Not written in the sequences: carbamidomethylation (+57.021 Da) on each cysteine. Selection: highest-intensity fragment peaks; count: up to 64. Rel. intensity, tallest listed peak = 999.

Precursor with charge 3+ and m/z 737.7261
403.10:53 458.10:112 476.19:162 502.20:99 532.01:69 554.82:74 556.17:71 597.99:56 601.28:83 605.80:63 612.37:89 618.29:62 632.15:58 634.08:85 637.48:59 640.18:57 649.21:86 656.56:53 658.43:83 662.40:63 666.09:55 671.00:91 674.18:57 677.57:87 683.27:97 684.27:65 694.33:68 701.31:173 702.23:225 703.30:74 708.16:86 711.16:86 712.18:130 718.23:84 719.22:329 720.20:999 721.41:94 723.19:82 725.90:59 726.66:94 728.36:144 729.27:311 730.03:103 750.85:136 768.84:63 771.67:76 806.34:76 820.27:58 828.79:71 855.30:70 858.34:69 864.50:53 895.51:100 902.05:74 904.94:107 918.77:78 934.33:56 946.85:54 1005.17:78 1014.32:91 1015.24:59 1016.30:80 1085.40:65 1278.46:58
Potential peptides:
- ALSSPAALIADNAGTEGAVVVER | 99%
PTMs: none | Cleavages seen: 9 of 22 | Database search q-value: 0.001 | Protein match: RuBisCO large subunit-binding protein subunit alpha (KP509_10G077900, A0A8T2U0W5) | Location: 507-529 | Neutral mass: 2210.156 Da | Residues the ladder does not order: A1-L2, S3-L8, I9-A10, D11-A13, G14-T15, G17-A18, V21-R23
Fragment matches: 729.27 is y7; 750.85 is y15++; 904.94 is b20++; 895.51 is b10; 502.20 is y4; 683.27 is a8; 1014.32 is y21++; 677.57 is b15++; 711.16 is b8; 601.28 is y5; 1016.30 is y10; 855.30 is b19++; 858.34 is y8; 403.10 is y3

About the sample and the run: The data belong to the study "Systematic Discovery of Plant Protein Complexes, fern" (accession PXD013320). The origin of the sample is Ceratopteris richardii. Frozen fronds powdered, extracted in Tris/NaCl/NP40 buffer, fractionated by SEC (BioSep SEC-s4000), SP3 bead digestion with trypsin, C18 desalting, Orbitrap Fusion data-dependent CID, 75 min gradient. Sample conditions: run type: fraction series; material: frond extract; extract: native extract, size exclusion chromatography. Protease used: trypsin. The mass spectrometer was Orbitrap Fusion. Fragment tolerance: 0.5 m/z.